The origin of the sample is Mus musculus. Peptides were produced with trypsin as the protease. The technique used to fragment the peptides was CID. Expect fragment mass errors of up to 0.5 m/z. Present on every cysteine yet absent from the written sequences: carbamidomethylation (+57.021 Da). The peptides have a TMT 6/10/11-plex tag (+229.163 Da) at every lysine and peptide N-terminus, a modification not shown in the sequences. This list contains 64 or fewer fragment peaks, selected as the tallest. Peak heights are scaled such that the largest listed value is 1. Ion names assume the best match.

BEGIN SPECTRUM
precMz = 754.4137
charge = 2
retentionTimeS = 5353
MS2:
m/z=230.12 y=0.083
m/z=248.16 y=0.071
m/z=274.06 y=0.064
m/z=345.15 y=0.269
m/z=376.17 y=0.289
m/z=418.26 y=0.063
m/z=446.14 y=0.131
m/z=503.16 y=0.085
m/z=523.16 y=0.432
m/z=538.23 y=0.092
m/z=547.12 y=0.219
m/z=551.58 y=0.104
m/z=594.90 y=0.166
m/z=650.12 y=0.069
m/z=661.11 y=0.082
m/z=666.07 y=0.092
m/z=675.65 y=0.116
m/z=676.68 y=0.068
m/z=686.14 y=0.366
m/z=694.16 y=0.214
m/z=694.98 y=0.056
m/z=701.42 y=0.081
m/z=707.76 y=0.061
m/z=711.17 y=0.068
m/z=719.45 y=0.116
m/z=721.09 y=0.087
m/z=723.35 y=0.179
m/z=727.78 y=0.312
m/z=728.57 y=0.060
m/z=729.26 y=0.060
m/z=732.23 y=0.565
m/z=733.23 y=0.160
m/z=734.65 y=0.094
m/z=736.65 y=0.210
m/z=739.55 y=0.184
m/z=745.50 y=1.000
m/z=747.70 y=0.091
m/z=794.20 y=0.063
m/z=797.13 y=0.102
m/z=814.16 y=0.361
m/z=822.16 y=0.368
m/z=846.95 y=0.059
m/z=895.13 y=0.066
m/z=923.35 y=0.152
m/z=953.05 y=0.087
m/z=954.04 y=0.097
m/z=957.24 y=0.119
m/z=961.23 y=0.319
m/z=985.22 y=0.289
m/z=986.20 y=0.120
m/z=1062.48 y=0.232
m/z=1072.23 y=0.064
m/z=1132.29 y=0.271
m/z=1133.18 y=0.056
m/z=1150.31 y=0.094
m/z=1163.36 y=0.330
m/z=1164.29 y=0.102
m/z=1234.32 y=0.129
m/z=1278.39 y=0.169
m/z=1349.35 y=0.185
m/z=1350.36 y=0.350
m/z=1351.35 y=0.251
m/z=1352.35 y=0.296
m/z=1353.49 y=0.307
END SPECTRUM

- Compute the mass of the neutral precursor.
  The m/z less the proton mass (1.00728), all multiplied by 2, is 1506.813 Da.

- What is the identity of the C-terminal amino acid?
  The residue is lysine (K).

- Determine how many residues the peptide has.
  It contains 8 residues.

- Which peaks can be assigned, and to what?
  345.15 [b1]; 376.17 [y1]; 418.26 [a2]; 446.14 [b2]; 523.16 [y2]; 547.12 [b3]; 686.14 [y3]; 694.16 [b4]; 694.98 [b4 M+1]; 745.50 [parent-H2O++]; 794.20 [a5]; 797.13 [y4-NH3]; 814.16 [y4]; 822.16 [b5]; 957.24 [a6]; 961.23 [y5]; 985.22 [b6]; 986.20 [b6 M+1]; 1062.48 [y6]; 1132.29 [b7]; 1133.18 [b7 M+1]; 1163.36 [y7]; 1164.29 [y7 M+1]

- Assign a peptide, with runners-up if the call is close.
  DTTFQYFK - 99%

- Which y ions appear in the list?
  y1, y2, y3, y4, y5, y6 and y7.